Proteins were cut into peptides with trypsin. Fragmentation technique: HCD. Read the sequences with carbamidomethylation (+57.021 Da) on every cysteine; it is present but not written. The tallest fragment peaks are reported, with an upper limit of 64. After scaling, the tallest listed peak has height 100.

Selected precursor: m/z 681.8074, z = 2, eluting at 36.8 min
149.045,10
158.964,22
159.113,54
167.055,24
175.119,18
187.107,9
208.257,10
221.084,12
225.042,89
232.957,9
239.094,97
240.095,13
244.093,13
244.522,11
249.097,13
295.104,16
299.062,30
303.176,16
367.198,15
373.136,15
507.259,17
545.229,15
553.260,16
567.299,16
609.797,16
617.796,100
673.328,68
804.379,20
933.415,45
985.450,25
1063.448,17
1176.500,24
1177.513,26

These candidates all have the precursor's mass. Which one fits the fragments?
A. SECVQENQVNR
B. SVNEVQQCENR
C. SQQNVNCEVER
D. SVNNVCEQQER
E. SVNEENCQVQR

E = SVNEENCQVQR. Matched b and y ions per candidate: 1 for A, 4 for B, 1 for C, 3 for D and 6 for E.

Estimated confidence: almost certain
Peaks accounted for: 159.113 a2, 933.415 y7, 1177.513 y9 isotope, 1176.500 y9, 804.379 y6, 175.119 y1, 303.176 y2, 373.136 NEE internal, 187.107 b2